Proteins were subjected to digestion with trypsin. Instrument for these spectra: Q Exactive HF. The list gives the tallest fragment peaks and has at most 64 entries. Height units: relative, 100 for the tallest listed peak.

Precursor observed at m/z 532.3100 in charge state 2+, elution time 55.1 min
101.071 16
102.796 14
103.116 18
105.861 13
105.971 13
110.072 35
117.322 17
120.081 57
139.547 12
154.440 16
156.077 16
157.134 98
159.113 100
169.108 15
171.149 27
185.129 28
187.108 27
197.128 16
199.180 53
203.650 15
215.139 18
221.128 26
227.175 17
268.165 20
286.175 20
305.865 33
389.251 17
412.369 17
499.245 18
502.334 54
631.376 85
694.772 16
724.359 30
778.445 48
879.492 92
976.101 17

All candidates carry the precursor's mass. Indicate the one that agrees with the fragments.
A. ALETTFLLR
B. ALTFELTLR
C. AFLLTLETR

B
b and y ions that find a matching peak: 2 for A, 7 for B and 0 for C.

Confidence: confident
Marked peaks: 120.081 (imm(F)) | 157.134 (a2) | 185.129 (b2) | 197.128 (int. LT-H2O) | 215.139 (int. LT) | 268.165 (b3-H2O) | 286.175 (b3) | 389.251 (y3) | 502.334 (y4) | 631.376 (y5) | 778.445 (y6) | 879.492 (y7)